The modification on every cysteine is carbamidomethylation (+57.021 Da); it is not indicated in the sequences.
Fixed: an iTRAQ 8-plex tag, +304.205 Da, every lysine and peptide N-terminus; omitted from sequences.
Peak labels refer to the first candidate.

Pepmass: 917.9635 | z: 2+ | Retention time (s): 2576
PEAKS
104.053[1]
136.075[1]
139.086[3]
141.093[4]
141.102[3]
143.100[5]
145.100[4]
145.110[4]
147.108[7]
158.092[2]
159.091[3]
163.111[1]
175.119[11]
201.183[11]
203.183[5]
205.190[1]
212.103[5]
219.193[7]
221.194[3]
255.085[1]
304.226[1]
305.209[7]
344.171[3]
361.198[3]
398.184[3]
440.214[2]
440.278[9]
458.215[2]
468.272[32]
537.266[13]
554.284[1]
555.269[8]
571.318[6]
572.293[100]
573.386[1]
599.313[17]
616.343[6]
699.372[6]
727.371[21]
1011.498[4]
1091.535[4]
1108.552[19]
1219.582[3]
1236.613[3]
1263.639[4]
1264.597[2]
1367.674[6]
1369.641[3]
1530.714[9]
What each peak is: 175.119 [y1], 361.198 [y2], 572.293 [y4], 1011.498 [y8], 1108.552 [y9], 1236.613 [y10], 468.272 [b1], 599.313 [b2], 727.371 [b3], 1263.639 [b8], 158.092 [y1-NH3], 344.171 [y2-NH3], 458.215 [y3-NH3], 554.284 [y4-H2O], 555.269 [y4-NH3], 1091.535 [y9-NH3], 1219.582 [y10-NH3], 440.278 [a1], 571.318 [a2], 699.372 [a3], 212.103 [int PN], 398.184 [int PNW], 440.214 [int PLND], 537.266 [int PPLND], 104.053 [imm. M], 136.075 [imm. Y], 159.091 [imm. W], 305.209 [cleaved tag]
Likeliest peptide: YMQPPLNDPNWR (0.99)
Modified residues: only the fixed ones; Molecular formula: C76[13C]7H123N22[15N]O22S; Matched intensity: 77%; Neutral mass: 1833.912 Da; Order taken from the database: P5-D8, P9-N10

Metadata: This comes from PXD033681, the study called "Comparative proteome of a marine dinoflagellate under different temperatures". Taxon: Prorocentrum donghaiense. The sample: material: cells; medium: K medium in filtered seawater (30 psu); itraq mix: 19, 22, 25 and 28 °C, two biological replicates each. Digestion was done with trypsin. The mass spectrometer used was Q Exactive, with HCD as the fragmentation method.